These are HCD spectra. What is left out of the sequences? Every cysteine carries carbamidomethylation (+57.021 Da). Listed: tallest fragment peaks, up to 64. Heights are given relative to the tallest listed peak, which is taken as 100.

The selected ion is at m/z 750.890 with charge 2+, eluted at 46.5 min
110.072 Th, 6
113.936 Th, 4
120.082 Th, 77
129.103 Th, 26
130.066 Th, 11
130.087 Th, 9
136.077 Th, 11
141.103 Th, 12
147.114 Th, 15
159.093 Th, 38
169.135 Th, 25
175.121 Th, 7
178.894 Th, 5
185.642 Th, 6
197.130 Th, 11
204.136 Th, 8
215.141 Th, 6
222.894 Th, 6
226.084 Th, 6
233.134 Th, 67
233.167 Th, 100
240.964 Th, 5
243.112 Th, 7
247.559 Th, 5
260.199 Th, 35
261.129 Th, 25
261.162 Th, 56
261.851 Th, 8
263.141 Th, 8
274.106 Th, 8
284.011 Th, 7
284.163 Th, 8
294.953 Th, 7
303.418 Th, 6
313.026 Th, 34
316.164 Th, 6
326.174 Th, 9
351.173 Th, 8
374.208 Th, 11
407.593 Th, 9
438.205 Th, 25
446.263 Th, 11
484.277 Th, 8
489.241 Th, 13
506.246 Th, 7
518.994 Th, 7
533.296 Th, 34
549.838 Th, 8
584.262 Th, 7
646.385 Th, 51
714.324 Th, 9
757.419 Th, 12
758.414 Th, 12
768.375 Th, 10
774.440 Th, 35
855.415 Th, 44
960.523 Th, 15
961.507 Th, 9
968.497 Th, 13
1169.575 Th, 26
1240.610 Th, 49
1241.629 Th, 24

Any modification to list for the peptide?
No.

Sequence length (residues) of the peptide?
Residues: 13.

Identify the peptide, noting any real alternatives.
FLASNLSTEDYIK
Probability correct: 99%

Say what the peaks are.
120.082  imm F
129.103  y1-H2O
130.087  y1-NH3
136.077  imm Y
147.114  y1
233.167  a2
260.199  y2
261.162  b2
768.375  y6
855.415  y7
968.497  y8
1169.575  y10
1240.610  y11

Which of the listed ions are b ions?
b2.

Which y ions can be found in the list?
y1, y2, y6, y7, y8, y10 and y11.

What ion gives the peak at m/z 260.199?
You are looking at y2 at m/z 260.199, which corresponds to the last 2 residues (IK), charge 1+.